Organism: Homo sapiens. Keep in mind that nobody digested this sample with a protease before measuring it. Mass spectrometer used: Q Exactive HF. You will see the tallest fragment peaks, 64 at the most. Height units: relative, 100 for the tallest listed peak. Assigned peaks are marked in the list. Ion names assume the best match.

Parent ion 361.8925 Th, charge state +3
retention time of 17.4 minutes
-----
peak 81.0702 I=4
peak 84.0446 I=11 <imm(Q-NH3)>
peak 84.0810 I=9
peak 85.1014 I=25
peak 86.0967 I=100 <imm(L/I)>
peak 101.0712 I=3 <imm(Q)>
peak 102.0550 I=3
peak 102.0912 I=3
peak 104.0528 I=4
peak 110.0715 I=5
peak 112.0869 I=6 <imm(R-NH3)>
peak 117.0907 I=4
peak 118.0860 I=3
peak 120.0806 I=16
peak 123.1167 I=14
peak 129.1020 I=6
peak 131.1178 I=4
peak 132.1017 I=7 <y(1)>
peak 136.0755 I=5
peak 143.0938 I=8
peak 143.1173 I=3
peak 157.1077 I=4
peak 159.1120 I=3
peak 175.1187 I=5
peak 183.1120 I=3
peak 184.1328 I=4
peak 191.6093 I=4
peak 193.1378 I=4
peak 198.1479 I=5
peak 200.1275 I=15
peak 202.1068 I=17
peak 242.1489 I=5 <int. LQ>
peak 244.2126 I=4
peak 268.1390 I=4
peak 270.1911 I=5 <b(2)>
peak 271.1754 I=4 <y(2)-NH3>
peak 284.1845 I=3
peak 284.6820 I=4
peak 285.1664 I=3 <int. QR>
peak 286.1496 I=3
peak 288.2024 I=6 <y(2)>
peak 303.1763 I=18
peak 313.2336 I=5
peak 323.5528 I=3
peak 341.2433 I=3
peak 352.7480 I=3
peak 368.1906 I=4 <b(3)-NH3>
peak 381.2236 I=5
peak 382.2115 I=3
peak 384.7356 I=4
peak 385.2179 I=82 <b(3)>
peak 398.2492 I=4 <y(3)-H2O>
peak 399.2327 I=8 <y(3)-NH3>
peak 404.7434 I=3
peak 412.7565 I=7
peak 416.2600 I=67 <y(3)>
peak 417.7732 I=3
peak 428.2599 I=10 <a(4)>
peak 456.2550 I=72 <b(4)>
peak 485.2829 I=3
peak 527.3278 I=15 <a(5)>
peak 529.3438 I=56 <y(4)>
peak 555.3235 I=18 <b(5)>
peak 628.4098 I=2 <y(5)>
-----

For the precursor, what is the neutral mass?
Mass (neutral) 1082.656 Da, computed as (m/z − 1.00728) × 3.

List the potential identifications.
{"RLDAVLQRI": "near certain, 99%"}

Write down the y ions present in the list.
y1, y2, y3, y4 and y5.

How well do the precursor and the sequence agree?
Referenced to the computed m/z of 361.8926, the error is -0.3 ppm.

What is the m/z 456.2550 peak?
Identity of m/z 456.2550: b(4) - the first 4 residues (RLDA), charge 1+.

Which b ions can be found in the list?
b2, b3, b4 and b5.